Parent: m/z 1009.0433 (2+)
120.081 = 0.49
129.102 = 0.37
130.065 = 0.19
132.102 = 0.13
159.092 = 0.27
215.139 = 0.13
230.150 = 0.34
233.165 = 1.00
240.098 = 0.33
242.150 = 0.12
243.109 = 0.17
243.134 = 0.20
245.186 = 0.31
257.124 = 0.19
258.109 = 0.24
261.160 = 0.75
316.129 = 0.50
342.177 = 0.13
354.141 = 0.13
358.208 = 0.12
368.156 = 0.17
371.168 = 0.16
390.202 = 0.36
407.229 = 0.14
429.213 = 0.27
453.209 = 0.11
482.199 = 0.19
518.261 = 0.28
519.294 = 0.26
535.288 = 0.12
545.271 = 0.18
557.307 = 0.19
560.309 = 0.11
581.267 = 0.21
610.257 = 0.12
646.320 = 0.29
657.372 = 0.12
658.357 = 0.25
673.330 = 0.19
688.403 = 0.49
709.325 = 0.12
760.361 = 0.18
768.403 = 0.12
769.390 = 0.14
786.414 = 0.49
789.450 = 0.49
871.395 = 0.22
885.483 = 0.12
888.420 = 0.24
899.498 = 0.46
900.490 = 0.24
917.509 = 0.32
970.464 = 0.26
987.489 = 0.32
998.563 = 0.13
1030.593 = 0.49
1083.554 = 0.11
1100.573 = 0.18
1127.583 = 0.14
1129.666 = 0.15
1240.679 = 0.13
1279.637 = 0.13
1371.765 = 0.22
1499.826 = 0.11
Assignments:
mz,ion
132.102,y(1) +L
245.186,y(2) +L
560.309,y(4) +WE
688.403,y(5) +K
789.450,y(6) +T
917.509,y(7) +Q
1030.593,y(8) +L
1129.666,y(9) +V
1371.765,y(11) +NQ
1499.826,y(12) +Q
261.160,b(2) +FL
390.202,b(3) +E
518.261,b(4) +Q
646.320,b(5) +Q
760.361,b(6) +N
888.420,b(7) +Q
987.489,b(8) +V
1100.573,b(9) +L
899.498,y(7)-H2O
900.490,y(7)-NH3
871.395,b(7)-NH3
970.464,b(8)-NH3
1083.554,b(9)-NH3
233.165,a(2)
215.139,LE-CO internal
230.150,TK internal
240.098,EQ-H2O internal
242.150,LQ internal
243.109,QN internal
243.134,LE internal
257.124,QQ internal
258.109,EQ internal
316.129,WE internal
342.177,NQV internal
358.208,QTK internal
371.168,QQN internal
429.213,WEL internal
545.271,TKWE internal
557.307,KWEL internal
120.081,Imm-F
159.092,Imm-W
Peptide: FLEQQNQVLQTKWELL [confident]
PTMs: none; Chemical formula: C93H145N23O27; Monoisotopic mass: 2016.0680 Da; Explained intensity: 74%; Cleavages seen: 13 of 15; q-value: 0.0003; Neutral mass: 2016.072 Da; Specificity: one end was not made by the enzyme; Residues whose order the peaks leave open: F1-L2, W13-E14

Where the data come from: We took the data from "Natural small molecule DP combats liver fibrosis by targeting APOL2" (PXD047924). The origin of the sample is Homo sapiens. Digestion enzyme: trypsin. Data were collected with HCD fragmentation on Q Exactive.